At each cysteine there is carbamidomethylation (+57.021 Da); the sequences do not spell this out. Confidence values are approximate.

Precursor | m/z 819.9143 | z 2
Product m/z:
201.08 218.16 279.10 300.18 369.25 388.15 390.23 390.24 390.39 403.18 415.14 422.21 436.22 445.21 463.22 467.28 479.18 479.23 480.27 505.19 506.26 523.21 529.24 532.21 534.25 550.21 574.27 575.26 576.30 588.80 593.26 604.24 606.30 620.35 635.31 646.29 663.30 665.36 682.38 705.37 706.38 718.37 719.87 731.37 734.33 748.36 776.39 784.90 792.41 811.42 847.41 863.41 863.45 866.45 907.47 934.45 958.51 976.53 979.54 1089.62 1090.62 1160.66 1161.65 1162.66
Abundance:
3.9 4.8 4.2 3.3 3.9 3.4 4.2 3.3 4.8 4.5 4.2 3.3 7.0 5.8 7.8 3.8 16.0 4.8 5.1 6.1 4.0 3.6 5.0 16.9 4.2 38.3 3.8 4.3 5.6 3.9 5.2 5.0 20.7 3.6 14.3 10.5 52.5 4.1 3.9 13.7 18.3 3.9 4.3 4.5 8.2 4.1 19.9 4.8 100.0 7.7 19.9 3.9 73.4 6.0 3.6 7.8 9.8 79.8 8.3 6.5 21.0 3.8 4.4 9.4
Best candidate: AEYDAILASVTDATAK (99%)
Modified residues: none
Molecular formula: C71H115N17O27
Calculated monoisotopic mass: 1637.8148 Da
Precursor mass error: -0.5 ppm
Bonds covered: 9 of 15
Source protein: Substrate import-associated zinc metallohydrolase lipoprotein (SAMN05444388_11093, A0A1M5SS23)
Residues whose order the peaks leave open: A1-E2, Y3-D4, T11-D12, A13-K16
Fragment assignments:
y4: 390.23
y6 +TD: 606.30
y7 +V: 705.37
y8 +S: 792.41
y9 +A: 863.45
y10 +L: 976.53
y11 +I: 1089.62
y12 +A: 1160.66
y14^2+ +YD: 719.87
b2 +AE: 201.08
b4 +YD: 479.18
b5 +A: 550.21
b6 +I: 663.30
b7 +L: 776.39
b8 +A: 847.41
b9 +S: 934.45
y10-H2O: 958.51
b5-H2O: 532.21
a6: 635.31
int(YD): 279.10
int(AILA): 369.25
int(SVTD): 403.18
int(YDAI): 463.22
y12 M+1: 1161.65

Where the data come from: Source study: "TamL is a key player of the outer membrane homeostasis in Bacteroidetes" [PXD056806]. In terms of species, the sample is from Flavobacterium johnsoniae. Recorded for this sample: medium: CYE medium. The sample was digested using trypsin. Note that the instrument was timsTOF Pro.